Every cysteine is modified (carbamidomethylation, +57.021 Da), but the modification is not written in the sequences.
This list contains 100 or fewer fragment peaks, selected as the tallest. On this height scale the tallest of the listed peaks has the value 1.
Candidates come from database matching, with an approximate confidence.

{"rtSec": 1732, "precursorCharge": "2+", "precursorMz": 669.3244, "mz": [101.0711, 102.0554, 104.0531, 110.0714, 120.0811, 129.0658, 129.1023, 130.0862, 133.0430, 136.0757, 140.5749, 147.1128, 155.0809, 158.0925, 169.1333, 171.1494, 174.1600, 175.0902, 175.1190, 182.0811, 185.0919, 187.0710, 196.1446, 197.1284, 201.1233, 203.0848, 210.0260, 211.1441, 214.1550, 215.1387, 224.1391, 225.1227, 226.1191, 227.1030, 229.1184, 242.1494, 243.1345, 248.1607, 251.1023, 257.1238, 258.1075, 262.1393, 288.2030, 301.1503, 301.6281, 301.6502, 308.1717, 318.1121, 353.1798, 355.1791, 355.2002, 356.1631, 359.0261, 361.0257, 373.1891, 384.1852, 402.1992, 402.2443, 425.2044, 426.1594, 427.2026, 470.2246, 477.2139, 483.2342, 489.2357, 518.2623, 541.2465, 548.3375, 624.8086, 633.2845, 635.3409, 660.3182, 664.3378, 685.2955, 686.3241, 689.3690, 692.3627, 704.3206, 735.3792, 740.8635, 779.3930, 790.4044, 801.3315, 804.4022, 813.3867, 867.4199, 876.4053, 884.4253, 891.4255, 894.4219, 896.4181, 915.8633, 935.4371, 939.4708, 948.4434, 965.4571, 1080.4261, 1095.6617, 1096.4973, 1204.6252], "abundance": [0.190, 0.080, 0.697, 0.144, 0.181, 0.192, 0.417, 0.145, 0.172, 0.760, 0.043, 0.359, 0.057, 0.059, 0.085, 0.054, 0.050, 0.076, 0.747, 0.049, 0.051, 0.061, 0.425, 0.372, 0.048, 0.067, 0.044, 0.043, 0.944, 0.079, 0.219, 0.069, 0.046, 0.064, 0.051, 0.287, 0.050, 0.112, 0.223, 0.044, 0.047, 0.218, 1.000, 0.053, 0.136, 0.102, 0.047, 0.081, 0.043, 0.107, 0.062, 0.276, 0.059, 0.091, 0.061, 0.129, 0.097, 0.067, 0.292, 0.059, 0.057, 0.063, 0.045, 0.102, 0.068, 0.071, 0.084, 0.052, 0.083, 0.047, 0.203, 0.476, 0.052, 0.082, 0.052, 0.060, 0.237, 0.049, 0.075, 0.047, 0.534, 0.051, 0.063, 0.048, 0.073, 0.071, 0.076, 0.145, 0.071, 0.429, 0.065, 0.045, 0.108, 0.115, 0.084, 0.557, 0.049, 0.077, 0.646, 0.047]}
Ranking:
1) QIMADSGPLYDK | 0.99
Theoretical neutral mass: 1336.6333 Da
Precursor mass error: +0.7 ppm
Explained intensity: 56%
Observed mass: 1336.634 Da
Order taken from the database: Q1-I2, P8-L9
Fragment ions:
ion	m/z
a1	101.07
immonium M	104.05
y1-H2O	129.10
y1-NH3	130.09
immonium Y	136.08
y1	147.11
int. GP	155.08
int. MA-CO	175.09
int. AD	187.07
int. MA	203.08
int. PL	211.14
a2	214.16
b2-H2O	224.14
b2-NH3	225.12
b2	242.15
y2	262.14
int. MAD	318.11
b3-H2O	355.18
int. SGPL	355.20
b3-NH3	356.16
b3	373.19
y3	425.20
b4-NH3	427.20
y9²⁺	483.23
int. PLYD	489.24
b5-H2O	541.25
y5	635.34
parent-H2O²⁺	660.32
b7-H2O	685.30
y6	692.36
y7	779.39
y8-H2O	876.41
y8	894.42
b9-NH3	896.42
y9	965.46
y10	1096.50

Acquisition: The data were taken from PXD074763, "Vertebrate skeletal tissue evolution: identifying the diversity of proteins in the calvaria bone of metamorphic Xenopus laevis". Sample: Xenopus laevis. Recorded for this sample: material: calvaria bone (frontoparietal); time: stage NF60 (metamorphic tadpole). For digestion, trypsin was used. Setup: Q Exactive HF-X, HCD.